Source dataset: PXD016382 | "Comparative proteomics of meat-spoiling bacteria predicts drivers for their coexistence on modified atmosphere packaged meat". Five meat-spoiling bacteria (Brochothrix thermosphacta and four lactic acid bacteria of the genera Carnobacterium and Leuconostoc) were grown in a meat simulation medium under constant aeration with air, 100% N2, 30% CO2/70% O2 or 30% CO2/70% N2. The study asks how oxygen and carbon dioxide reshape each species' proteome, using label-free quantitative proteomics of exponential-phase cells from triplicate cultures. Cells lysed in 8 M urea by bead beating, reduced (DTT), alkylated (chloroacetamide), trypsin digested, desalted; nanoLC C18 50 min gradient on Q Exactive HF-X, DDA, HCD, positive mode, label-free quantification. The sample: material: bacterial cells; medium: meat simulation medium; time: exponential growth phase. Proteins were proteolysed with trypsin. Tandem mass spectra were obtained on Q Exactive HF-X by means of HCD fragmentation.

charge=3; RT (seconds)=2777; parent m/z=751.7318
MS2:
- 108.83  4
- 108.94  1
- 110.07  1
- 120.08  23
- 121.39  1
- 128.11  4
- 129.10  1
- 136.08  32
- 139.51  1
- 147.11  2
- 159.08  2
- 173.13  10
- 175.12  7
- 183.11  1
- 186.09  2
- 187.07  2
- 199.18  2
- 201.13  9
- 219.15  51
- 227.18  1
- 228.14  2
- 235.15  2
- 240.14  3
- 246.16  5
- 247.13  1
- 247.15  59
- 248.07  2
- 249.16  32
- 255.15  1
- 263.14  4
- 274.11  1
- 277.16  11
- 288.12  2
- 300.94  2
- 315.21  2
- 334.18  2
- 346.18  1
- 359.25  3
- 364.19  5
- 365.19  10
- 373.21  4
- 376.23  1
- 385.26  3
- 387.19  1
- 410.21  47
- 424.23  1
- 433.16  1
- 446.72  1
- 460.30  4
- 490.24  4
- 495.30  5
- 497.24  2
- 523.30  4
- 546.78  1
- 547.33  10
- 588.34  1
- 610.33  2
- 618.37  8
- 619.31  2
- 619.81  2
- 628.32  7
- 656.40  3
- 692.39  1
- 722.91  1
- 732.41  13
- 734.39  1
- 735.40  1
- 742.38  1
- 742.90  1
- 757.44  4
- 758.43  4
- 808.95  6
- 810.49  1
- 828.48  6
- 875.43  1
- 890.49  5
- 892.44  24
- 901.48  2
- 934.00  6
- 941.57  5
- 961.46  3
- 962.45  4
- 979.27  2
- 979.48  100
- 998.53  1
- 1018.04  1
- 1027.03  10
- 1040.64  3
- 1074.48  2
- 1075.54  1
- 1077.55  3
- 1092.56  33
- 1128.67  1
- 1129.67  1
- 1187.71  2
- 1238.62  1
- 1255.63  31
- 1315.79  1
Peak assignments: {"147.11": "y1", "315.21": "y3", "656.40": "y6", "757.44": "y7", "828.48": "y8", "941.57": "y9", "1040.64": "y10", "1187.71": "y11", "722.91": "y13^2", "758.43": "y14^2", "808.95": "y15^2", "890.49": "y16^2", "934.00": "y17^2", "998.53": "y18^2", "1027.03": "y19^2", "1077.55": "y20^2", "201.13": "b2", "387.19": "b4", "129.10": "y1-H2O", "1018.04": "y19-H2O^2", "183.11": "b2-H2O", "240.14": "b3-H2O", "173.13": "a2", "274.11": "int(GES)", "288.12": "int(TGE)", "120.08": "immonium F", "136.08": "immonium Y"}
Best hit: VTGESYTAEQFVIATGQRPAK
Estimated probability: 0.99
Other possibilities: n/a
Modifications: none; Chemical formula: C99H157N27O33; Monoisotopic mass: 2252.1437 Da; Mass error: +13.2 ppm; Intensity explained: 21%; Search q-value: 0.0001; Precursor neutral mass: 2252.174 Da; Stretches of unproven order: E9-Q10, G16-R18, P19-A20